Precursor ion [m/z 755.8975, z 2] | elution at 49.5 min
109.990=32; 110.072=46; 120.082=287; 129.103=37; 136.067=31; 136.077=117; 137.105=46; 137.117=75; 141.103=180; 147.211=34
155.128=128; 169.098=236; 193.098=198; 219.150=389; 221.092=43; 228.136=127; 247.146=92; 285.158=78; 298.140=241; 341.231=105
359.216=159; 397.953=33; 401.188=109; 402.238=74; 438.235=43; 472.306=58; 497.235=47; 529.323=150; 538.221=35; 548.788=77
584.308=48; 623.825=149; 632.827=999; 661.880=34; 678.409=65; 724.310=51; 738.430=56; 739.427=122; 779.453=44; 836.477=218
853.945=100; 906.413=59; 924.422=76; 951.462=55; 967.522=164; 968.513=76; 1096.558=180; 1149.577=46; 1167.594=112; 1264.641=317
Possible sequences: {"FVPAEMGTHTVSVK(+8)": "99%"}
PTMs: a heavy SILAC label on K14 | Theoretical neutral mass: 1509.7741 Da | Matched intensity: 67% | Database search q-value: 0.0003 | Organism: Homo sapiens
What each peak is: 632.827 -> y12++ | 219.150 -> a2 | 1264.641 -> y12 | 120.082 -> immonium F | 298.140 -> internal-PAE | 169.098 -> internal-PA | 836.477 -> y8 | 1096.558 -> y10 | 141.103 -> internal-PA-CO | 967.522 -> y9 | 623.825 -> y12-H2O++ | 155.128 -> y1 | 1167.594 -> y11 | 341.231 -> y3 | 247.146 -> b2 | 548.788 -> y10++ | 137.117 -> y1-H2O | 678.409 -> y6 | 584.308 -> y11++ | 1149.577 -> y11-H2O | 110.072 -> immonium H | 779.453 -> y7

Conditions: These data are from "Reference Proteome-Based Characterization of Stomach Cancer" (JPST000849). Derived from Homo sapiens. Conditions of this sample: strain: SNU-16; material: cells; health: stomach cancer; fraction: fraction 6. Digestion enzyme: trypsin. Fragmentation by HCD; spectra measured on Q Exactive.